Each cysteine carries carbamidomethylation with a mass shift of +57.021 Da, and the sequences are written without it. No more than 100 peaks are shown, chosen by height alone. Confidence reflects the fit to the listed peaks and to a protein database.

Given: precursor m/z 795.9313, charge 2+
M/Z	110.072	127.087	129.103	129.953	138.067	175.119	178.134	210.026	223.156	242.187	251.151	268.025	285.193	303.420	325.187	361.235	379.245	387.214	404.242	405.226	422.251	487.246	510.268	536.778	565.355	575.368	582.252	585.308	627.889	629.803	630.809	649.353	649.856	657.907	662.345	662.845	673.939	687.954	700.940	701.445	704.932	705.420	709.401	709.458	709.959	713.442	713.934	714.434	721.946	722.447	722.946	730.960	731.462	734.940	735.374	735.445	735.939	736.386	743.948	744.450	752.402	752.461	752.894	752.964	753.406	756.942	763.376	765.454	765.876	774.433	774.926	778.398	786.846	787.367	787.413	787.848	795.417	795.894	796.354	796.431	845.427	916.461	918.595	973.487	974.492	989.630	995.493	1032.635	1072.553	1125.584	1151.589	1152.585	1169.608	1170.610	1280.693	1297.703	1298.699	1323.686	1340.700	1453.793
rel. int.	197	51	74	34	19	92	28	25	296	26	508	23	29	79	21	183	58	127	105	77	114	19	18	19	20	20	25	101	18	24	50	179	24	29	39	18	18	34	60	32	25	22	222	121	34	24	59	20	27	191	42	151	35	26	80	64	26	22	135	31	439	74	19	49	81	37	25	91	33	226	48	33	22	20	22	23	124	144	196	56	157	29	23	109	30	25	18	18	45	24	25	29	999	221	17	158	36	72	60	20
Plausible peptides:
- HLK(carb)PVGAPHTATYR (prob. 0.90)
Calculated monoisotopic mass: 1589.8427 Da
Share of listed intensity explained: 43%
Cleavages seen: 9 of 13
Protein: Putative Universal stress protein (NITINOP_0569, A0A0S4KQD8)
Observed mass: 1589.848 Da
Residues the ladder does not order: P8-T10, A11-Y13
Fragment matches: y1 at 175.119; y4 at 510.268; y7 at 845.427; y8 at 916.461; y9 at 973.487; y9++ at 487.246; y10 at 1072.553; y10++ at 536.778; y11 at 1169.608; y11++ at 585.308; y12 at 1340.700; y13 at 1453.793; b2 at 251.151; b3 at 422.251; y11-H2O at 1151.589; y11-NH3 at 1152.585; y12-NH3 at 1323.686; y12-NH3++ at 662.345; b3-H2O at 404.242; b3-NH3 at 405.226; a2 at 223.156; p-NH3++ at 787.413; int LK(carb) at 285.193; int PVGA at 325.187; imm H at 110.072; y12-NH3++ M+1 at 662.845; y9 M+1 at 974.492; y11 M+1 at 1170.610

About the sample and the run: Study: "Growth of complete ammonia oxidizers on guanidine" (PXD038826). The sample originates from Candidatus Nitrospira inopinata. The digestion used trypsin. The instrument in this experiment was Q Exactive HF; ions were fragmented by HCD.